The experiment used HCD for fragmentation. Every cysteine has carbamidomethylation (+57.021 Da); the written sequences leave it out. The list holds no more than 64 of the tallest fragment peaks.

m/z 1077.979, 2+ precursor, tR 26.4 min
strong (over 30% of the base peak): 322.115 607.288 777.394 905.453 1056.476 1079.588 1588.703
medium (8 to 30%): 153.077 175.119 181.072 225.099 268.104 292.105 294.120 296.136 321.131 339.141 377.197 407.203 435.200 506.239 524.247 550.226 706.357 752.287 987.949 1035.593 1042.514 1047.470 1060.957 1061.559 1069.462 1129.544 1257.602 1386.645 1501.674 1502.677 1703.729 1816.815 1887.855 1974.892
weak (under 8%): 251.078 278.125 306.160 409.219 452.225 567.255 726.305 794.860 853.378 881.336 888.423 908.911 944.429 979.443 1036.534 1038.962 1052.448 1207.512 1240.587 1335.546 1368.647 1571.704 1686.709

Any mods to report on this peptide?
Yes. Modification(s): carbamylation on the N-terminus.

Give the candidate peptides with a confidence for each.
[+43.0058]-HSALDSDEQSHQAVTEAMR - 99%

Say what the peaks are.
175.12 -> y1 | 306.16 -> y2 | 377.20 -> y3 | 506.24 -> y4 | 607.29 -> y5 | 706.36 -> y6 | 777.39 -> y7 | 905.45 -> y8 | 1042.51 -> y9 | 1129.54 -> y10 | 1257.60 -> y11 | 1386.65 -> y12 | 1501.67 -> y13 | 1588.70 -> y14 | 794.86 -> y14²⁺ | 1703.73 -> y15 | 1816.82 -> y16 | 908.91 -> y16²⁺ | 1887.86 -> y17 | 944.43 -> y17²⁺ | 1974.89 -> y18 | 987.95 -> y18²⁺ | 181.07 -> b1 | 268.10 -> b2 | 339.14 -> b3 | 452.23 -> b4 | 567.26 -> b5 | 888.42 -> y8-NH3 | 1240.59 -> y11-NH3 | 1368.65 -> y12-H2O | 1686.71 -> y15-NH3 | 321.13 -> b3-H2O | 153.08 -> a1 | 1069.46 -> precursor-NH3²⁺ | 225.10 -> SH internal | 1502.68 -> y13 M+1

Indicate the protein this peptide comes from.
Unconventional myosin-Ig (MYO1G, B0I1T2), residues 242 to 260.

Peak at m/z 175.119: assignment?
m/z 175.119 represents y1, namely the last residue (R), charge 1+.

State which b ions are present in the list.
b1, b2, b3, b4 and b5.